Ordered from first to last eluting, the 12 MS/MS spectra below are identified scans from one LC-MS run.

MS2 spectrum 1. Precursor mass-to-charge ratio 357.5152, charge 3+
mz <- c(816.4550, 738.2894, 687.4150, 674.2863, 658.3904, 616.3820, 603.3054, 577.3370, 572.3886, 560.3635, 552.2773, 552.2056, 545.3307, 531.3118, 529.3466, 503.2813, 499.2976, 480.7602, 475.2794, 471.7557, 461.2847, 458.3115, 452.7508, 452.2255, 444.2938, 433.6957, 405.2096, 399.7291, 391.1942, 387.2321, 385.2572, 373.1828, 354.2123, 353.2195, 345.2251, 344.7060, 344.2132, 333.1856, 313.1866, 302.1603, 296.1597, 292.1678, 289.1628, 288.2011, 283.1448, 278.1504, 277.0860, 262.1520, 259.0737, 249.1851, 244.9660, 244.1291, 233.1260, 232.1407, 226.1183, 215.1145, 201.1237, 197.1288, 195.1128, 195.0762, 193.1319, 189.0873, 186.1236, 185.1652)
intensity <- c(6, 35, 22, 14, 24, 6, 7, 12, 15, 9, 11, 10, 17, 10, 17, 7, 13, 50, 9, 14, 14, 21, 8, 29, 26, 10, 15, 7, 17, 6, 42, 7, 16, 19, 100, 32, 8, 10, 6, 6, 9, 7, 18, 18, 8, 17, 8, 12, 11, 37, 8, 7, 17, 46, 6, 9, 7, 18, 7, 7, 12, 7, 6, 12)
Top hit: EM[+15.9949]PPTNPIR
Assignment confidence: 90%
Calculated mass: 1069.5226 Da
Marked peaks: 193.1319 y3++; 259.0737 b2-H2O; 277.0860 b2; 288.2011 y2; 292.1678 y5-NH3++; 385.2572 y3; 499.2976 y4

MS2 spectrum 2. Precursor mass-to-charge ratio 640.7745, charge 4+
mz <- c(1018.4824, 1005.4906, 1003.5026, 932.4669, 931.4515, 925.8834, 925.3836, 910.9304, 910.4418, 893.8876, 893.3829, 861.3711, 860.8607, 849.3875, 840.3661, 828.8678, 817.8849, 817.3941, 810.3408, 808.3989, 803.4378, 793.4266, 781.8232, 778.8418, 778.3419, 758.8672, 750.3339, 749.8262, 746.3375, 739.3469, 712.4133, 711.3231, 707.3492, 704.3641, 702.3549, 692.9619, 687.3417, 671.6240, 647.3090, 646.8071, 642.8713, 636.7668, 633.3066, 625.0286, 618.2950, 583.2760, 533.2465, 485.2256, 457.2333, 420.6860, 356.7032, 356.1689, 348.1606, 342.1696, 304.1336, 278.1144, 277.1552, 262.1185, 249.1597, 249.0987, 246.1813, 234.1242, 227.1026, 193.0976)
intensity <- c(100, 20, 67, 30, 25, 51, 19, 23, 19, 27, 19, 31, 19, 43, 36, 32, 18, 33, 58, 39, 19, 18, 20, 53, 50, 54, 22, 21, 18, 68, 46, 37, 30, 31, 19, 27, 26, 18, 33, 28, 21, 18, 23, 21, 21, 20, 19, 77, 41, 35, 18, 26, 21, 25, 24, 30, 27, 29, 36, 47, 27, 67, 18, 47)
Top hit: [-17.0265]-QHVHPEETGGSDRYC[+57.0215]NLM[+15.9949]M[+15.9949]QR
Assignment confidence: 90%
Calculated mass: 2559.0689 Da
Marked peaks: 249.0987 b2; 356.1689 b6++; 420.6860 b7++; 457.2333 a4; 485.2256 b4; 711.3231 b6; 749.8262 y12-CH4SO++; 750.3339 y12-CH4SO++ isotope; 778.3419 y13-CH4SO++; 778.8418 y13-CH4SO++ isotope; 781.8232 y12++; 810.3408 y13++; 828.8678 y14-CH4SO++; 840.3661 b7; 860.8607 y14++; 893.3829 y15-CH4SO++; 893.8876 y15-CH4SO++ isotope; 925.3836 y15++; 925.8834 b16++

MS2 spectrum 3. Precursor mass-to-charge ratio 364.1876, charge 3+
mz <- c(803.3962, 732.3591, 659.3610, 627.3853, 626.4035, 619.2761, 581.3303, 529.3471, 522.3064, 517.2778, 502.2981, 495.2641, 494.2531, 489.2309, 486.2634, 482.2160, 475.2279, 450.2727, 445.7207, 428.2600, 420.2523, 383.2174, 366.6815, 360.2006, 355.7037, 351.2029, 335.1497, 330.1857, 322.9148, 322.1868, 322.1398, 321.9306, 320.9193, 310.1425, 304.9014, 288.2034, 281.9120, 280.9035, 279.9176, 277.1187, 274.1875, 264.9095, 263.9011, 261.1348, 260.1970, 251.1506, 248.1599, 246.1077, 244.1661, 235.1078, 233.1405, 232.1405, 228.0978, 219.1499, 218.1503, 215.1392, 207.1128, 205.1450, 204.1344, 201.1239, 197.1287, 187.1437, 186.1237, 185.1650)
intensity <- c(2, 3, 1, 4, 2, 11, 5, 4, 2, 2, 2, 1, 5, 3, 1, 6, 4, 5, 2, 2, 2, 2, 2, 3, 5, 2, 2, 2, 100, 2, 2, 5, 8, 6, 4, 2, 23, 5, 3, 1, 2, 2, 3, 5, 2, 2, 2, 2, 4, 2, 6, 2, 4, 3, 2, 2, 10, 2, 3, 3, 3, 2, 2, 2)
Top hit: ISSALHFC[+57.0215]R
Assignment confidence: 90%
Calculated mass: 1089.5389 Da
Marked peaks: 201.1239 b2; 310.1425 y4++; 335.1497 y2; 366.6815 y5++; 445.7207 y7++; 482.2160 y3; 489.2309 y8++; 619.2761 y4; 732.3591 y5; 803.3962 y6

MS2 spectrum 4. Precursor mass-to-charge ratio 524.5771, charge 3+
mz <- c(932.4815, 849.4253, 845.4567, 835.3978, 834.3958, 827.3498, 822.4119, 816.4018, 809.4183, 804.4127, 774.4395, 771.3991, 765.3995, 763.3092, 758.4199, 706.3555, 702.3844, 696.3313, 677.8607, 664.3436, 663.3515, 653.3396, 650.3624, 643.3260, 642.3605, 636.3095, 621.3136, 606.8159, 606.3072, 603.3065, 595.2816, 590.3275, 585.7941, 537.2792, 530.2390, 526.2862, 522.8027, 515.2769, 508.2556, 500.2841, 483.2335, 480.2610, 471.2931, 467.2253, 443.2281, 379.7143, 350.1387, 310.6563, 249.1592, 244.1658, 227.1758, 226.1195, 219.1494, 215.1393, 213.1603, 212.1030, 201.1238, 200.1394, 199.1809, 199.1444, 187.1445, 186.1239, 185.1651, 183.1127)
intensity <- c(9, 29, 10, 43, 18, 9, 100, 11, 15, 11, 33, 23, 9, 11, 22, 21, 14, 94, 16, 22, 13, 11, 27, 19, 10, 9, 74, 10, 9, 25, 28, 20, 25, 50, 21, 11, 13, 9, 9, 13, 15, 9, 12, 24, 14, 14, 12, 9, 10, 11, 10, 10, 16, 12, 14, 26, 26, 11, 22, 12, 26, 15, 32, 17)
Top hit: VVEQM[+15.9949]C[+57.0215]ITQYER
Assignment confidence: 90%
Calculated mass: 1570.7120 Da
Marked peaks: 199.1444 b2; 467.2253 y3; 595.2816 y4; 696.3313 y5; 763.3092 b6; 809.4183 y6

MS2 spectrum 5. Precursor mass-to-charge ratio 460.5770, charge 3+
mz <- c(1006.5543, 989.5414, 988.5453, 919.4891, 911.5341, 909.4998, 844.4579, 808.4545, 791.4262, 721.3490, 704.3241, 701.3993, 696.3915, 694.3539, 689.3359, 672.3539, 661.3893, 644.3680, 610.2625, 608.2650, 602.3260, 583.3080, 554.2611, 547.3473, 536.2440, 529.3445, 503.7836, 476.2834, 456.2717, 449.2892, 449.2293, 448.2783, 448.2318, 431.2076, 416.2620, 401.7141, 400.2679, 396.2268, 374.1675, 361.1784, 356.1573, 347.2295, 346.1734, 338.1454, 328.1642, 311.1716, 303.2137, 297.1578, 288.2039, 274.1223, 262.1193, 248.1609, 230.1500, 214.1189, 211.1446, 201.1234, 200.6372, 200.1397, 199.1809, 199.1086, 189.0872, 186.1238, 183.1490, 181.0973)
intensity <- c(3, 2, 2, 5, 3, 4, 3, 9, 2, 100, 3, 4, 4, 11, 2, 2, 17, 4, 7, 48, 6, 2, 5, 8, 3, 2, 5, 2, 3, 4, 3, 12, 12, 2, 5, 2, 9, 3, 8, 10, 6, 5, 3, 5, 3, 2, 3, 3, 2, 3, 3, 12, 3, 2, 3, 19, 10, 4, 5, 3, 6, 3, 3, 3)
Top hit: STGGAPTFNVTVTK
Assignment confidence: 99%
Calculated mass: 1378.7092 Da
Marked peaks: 189.0872 b2; 230.1500 y2-H2O; 248.1609 y2; 346.1734 a5; 347.2295 y3; 356.1573 b5-H2O; 374.1675 b5; 448.2783 y4; 503.7836 y9++; 547.3473 y5; 554.2611 b7-H2O; 644.3680 y6-NH3; 661.3893 y6; 791.4262 y7-NH3; 808.4545 y7; 909.4998 y8; 988.5453 y9-H2O; 989.5414 y9-NH3; 1006.5543 y9

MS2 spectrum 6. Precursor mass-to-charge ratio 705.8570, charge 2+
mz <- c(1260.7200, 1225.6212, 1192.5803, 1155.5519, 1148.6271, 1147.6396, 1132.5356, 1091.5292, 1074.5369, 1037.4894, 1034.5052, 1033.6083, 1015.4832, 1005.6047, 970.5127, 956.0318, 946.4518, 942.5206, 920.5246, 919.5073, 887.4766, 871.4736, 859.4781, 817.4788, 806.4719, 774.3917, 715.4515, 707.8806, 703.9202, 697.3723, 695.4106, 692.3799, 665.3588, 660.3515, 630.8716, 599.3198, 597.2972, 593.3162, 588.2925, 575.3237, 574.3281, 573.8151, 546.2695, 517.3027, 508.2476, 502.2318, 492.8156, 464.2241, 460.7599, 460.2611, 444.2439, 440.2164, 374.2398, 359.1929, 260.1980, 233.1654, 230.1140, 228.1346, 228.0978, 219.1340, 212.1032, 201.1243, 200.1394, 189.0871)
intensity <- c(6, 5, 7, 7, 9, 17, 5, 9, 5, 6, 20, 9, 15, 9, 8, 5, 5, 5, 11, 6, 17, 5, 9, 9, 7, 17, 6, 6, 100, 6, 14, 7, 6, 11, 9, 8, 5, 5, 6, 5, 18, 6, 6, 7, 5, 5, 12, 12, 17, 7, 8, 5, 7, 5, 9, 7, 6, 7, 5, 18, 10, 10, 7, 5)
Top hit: YSGRPVNLM[+15.9949]GTSL
Assignment confidence: 99%
Calculated mass: 1409.6973 Da
Marked peaks: 201.1243 y2-H2O; 219.1340 y2; 359.1929 y4-H2O; 444.2439 b8++; 464.2241 b4; 546.2695 b10++; 660.3515 b6; 774.3917 b7; 859.4781 a8; 887.4766 b8; 970.5127 b9-CH4SO; 1034.5052 b9; 1091.5292 b10; 1192.5803 b11

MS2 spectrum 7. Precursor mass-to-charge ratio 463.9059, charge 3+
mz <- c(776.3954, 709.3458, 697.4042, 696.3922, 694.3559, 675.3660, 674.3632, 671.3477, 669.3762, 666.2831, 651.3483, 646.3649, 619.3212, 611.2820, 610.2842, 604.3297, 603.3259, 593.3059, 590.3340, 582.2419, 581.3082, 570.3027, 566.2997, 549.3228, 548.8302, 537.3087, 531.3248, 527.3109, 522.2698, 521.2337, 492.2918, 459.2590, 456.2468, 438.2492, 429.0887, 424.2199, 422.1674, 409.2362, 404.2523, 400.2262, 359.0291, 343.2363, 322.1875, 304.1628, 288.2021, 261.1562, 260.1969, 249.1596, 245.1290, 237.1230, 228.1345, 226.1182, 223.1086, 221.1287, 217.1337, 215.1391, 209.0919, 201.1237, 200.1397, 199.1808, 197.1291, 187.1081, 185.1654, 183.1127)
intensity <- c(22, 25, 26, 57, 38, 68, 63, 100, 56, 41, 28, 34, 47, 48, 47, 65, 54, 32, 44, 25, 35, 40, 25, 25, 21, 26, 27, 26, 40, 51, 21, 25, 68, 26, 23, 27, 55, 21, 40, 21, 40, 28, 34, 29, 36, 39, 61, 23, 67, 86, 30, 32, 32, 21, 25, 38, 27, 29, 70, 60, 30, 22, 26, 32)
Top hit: IPEGEAVTAAEFR
Assignment confidence: 90%
Calculated mass: 1388.6936 Da
Marked peaks: 226.1182 y3++; 322.1875 y2; 424.2199 y8-NH3++; 522.2698 y4; 593.3059 y5; 694.3559 y6; 776.3954 y7-NH3

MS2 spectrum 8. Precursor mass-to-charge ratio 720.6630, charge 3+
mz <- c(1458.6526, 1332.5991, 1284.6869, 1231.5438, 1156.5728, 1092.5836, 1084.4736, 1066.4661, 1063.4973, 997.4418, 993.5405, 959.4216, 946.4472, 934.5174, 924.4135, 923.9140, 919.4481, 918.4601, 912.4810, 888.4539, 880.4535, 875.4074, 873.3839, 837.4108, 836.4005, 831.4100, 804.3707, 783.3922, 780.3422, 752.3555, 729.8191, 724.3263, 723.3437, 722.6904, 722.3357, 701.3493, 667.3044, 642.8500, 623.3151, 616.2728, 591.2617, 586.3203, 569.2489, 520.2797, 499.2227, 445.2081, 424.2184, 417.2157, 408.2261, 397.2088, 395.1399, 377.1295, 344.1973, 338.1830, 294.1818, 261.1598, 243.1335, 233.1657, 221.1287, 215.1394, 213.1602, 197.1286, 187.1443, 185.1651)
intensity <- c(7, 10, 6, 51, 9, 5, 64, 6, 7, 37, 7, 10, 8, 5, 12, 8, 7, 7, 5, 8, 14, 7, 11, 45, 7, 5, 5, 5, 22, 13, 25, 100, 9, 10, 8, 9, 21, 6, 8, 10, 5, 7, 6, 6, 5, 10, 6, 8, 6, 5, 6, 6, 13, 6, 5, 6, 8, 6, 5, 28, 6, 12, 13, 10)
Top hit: ELATWTPTEFREC[+57.0215]DYNK
Assignment confidence: 90%
Calculated mass: 2158.9630 Da
Marked peaks: 215.1394 a2; 243.1335 b2; 397.2088 b4-H2O; 424.2184 y3; 616.2728 y14+++; 729.8191 y11++; 780.3422 y12++; 873.3839 y13++; 923.9140 y14++; 924.4135 y14++ isotope; 959.4216 y15++

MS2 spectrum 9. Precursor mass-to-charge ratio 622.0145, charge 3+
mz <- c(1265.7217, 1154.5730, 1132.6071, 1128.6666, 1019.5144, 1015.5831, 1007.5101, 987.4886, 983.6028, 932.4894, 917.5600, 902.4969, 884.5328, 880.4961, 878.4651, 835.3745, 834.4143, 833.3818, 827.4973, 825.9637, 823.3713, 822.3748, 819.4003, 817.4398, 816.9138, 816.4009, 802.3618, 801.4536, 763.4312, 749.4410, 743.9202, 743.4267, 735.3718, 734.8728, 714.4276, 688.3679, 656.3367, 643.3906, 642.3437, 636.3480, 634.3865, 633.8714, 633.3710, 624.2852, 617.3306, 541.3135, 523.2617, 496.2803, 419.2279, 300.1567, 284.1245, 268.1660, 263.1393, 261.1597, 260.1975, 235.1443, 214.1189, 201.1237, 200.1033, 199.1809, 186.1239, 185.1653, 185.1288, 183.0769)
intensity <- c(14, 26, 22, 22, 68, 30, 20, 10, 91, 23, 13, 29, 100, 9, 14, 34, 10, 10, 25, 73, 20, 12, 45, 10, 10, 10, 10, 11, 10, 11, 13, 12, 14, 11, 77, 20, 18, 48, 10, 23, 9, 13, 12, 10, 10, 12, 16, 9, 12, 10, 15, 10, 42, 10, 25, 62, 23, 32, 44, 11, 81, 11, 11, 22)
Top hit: NVSGQIHLITLANNELK
Assignment confidence: 99%
Calculated mass: 1863.0214 Da
Marked peaks: 186.1239 a2; 214.1189 b2; 260.1975 y2; 284.1245 b3-NH3; 300.1567 y5-H2O++; 617.3306 y5; 633.3710 y11++; 633.8714 y11++ isotope; 688.3679 y6; 801.4536 y7; 817.4398 y15-NH3++; 825.9637 y15++; 902.4969 y8; 1015.5831 y9; 1128.6666 y10; 1265.7217 y11
Likely also present: AQVDSSFLSLYDSHVAK/3 at m/z 622.98, with 200.1033 b2; 541.3135 y5; 656.3367 y6; 819.4003 y7; 932.4894 y8; 1019.5144 y9; 1132.6071 y10

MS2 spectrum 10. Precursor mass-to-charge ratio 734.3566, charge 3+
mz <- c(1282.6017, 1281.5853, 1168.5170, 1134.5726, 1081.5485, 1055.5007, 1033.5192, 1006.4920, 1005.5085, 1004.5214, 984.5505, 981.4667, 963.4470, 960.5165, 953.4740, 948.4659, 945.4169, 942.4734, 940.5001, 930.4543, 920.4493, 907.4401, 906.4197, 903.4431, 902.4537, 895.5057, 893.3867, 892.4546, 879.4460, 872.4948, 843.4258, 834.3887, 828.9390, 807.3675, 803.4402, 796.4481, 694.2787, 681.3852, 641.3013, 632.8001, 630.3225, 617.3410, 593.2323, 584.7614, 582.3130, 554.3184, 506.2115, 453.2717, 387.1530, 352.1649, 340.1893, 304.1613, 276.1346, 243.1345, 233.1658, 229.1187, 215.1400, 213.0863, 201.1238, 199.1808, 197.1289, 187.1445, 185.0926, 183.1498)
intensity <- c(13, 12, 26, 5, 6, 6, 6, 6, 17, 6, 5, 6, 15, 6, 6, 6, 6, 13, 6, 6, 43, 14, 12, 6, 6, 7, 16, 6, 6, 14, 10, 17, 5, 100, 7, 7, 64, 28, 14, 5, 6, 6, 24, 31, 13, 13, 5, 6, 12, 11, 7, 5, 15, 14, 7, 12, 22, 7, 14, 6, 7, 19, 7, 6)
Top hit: FQNC[+57.0215]KDLFDLILTC[+57.0215]EER
Assignment confidence: 90%
Calculated mass: 2200.0293 Da
Marked peaks: 187.1445 int(LT-CO); 197.1289 int(LT-H2O); 201.1238 int(DL-CO); 215.1400 int(LT); 229.1187 int(DL); 276.1346 b2; 304.1613 y2; 584.7614 b9++; 593.2323 y4; 641.3013 b10++; 694.2787 y5; 807.3675 y6; 902.4537 y7-H2O; 906.4197 b7; 920.4493 y7; 963.4470 y15++; 1033.5192 y8; 1168.5170 b9; 1281.5853 b10

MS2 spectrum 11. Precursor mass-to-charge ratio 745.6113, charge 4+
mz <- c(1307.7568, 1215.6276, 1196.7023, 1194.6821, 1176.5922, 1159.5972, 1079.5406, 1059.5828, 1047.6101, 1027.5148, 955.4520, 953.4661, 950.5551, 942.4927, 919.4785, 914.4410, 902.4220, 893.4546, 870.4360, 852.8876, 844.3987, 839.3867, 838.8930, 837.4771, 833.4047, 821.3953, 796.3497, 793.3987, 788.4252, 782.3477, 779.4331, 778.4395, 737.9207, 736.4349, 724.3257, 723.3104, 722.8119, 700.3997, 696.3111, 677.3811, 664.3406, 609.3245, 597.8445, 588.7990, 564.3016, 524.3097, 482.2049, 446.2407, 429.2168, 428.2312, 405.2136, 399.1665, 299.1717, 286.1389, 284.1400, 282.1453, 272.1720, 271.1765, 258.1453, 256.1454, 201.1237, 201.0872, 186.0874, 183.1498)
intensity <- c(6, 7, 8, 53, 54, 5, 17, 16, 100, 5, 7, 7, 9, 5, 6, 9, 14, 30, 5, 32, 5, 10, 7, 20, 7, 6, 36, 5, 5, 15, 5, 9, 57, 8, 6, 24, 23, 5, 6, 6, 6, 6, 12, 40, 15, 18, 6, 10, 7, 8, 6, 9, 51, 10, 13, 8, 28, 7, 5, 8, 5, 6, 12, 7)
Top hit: AEGDGKM[+15.9949]HITLC[+57.0215]DFIVPWDTLSTTQK
Assignment confidence: 90%
Calculated mass: 2978.4154 Da
Marked peaks: 201.0872 b2; 258.1453 y2-NH3; 399.1665 int(PWD); 482.2049 b13+++; 564.3016 y5; 588.7990 y10++; 677.3811 y6; 722.8119 b13++; 723.3104 b13++ isotope; 778.4395 y7; 796.3497 b14++; 852.8876 b15++; 893.4546 y8; 902.4220 b16++; 953.4661 y16-H2O++; 1079.5406 y9; 1176.5922 y10

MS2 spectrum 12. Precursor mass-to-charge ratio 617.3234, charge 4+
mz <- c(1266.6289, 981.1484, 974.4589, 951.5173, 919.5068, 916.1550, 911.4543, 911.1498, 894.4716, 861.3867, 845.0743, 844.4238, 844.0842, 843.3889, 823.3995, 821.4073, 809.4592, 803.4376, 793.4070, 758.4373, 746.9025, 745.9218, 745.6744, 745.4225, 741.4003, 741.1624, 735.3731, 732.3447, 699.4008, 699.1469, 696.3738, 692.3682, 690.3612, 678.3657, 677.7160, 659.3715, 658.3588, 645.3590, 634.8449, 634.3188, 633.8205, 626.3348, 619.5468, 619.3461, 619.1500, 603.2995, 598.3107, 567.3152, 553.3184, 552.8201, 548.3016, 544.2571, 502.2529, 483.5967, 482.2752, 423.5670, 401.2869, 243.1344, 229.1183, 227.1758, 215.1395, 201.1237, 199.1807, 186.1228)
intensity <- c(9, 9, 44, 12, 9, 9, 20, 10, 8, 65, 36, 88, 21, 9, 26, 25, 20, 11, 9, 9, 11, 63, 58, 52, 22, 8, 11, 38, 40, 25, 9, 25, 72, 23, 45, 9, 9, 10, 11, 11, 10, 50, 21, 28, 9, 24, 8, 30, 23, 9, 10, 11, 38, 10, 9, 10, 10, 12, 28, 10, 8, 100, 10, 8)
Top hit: IC[+57.0215]KPLHELIM[+15.9949]QLLEETPEEK
Assignment confidence: 90%
Calculated mass: 2465.2546 Da
Marked peaks: 502.2529 y4; 552.8201 b9++; 603.2995 y5; 626.3348 b10++; 690.3612 b11++; 732.3447 y6; 746.9025 b12++; 803.4376 b13++; 843.3889 y7-H2O; 861.3867 y7; 974.4589 y8

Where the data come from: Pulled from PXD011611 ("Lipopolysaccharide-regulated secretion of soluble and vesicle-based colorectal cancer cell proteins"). Origin (species): Homo sapiens. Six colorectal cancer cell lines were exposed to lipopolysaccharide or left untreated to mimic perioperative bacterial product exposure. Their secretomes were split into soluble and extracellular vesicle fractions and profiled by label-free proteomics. Experimental condition: health: colorectal cancer. Digestion: trypsin. MS2 spectra: HCD, acquired on Q Exactive.